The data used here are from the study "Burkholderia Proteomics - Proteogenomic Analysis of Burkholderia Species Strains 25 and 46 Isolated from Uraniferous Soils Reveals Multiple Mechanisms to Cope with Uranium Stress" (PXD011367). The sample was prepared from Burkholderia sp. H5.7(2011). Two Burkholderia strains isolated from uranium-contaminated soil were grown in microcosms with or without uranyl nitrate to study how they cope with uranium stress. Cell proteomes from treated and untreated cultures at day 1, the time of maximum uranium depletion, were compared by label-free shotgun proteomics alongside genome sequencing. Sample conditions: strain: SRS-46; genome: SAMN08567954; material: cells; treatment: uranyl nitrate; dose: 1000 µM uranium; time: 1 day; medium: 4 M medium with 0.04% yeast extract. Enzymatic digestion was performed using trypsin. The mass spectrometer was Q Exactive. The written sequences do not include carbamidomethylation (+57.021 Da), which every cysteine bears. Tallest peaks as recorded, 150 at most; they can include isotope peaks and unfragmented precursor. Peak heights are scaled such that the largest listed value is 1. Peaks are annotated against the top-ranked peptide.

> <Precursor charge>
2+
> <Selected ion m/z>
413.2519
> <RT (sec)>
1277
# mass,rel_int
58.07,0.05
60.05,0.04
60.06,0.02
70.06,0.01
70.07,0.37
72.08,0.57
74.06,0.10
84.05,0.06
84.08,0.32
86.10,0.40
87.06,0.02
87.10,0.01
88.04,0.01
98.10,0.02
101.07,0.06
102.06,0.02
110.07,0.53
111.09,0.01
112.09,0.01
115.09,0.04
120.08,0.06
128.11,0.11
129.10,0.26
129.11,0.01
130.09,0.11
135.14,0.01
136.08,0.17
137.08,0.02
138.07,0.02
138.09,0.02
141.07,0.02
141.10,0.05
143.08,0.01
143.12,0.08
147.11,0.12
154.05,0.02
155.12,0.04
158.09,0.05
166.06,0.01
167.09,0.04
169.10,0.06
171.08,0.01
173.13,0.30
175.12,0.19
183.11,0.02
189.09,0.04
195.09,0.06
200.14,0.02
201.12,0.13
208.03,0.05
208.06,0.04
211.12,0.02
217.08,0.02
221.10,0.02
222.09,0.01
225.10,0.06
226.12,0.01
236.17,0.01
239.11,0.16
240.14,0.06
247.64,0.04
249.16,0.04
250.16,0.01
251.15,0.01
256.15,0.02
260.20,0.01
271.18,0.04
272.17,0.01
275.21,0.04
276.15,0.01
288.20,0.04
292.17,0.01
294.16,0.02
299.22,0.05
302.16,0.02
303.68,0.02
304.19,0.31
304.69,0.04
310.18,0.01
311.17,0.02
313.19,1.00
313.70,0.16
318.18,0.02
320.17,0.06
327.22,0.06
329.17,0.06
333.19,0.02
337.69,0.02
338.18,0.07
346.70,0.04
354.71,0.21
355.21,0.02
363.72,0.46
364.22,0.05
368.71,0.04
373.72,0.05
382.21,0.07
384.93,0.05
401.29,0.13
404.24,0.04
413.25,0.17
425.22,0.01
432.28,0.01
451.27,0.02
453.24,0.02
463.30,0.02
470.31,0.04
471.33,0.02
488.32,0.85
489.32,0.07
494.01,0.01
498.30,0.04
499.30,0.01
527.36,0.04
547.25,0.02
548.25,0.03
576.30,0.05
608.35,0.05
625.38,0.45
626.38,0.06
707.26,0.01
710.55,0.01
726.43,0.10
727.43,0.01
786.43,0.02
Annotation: 60.05 [immonium S], 72.08 [immonium V], 74.06 [immonium T], 86.10 [immonium L/I], 87.10 [immonium L/I M+1], 110.07 [immonium H], 112.09 [immonium R-NH3], 129.11 [immonium R], 158.09 [y1-NH3], 173.13 [a2], 175.12 [y1], 183.11 [b2-H2O], 201.12 [b2], 211.12 [int. TH-CO], 221.10 [int. TH-H2O], 225.10 [int. HS], 239.11 [int. TH], 271.18 [y2-NH3], 288.20 [y2], 304.19 [y5-H2O^2+], 304.69 [y5-H2O^2+ M+1], 313.19 [y5^2+], 313.70 [y5^2+ M+1], 320.17 [b3-H2O], 338.18 [b3], 354.71 [y6-H2O^2+], 355.21 [y6-H2O^2+ M+1], 363.72 [y6^2+], 364.22 [y6^2+ M+1], 401.29 [y3], 404.24 [p-H2O^2+], 413.25 [p^2+], 425.22 [b4], 451.27 [int. HSLL], 470.31 [y4-H2O], 488.32 [y4], 489.32 [y4 M+1], 625.38 [y5], 626.38 [y5 M+1], 726.43 [y6], 727.43 [y6 M+1]
Ranking:
- VTHSLLR, probability 99%
PTMs: none | Elemental formula: C36H64N12O10 | Mass error: +2.9 ppm | Explained intensity: 65% | Neutral mass: 824.489 Da | Order not fixed by the main ion series: none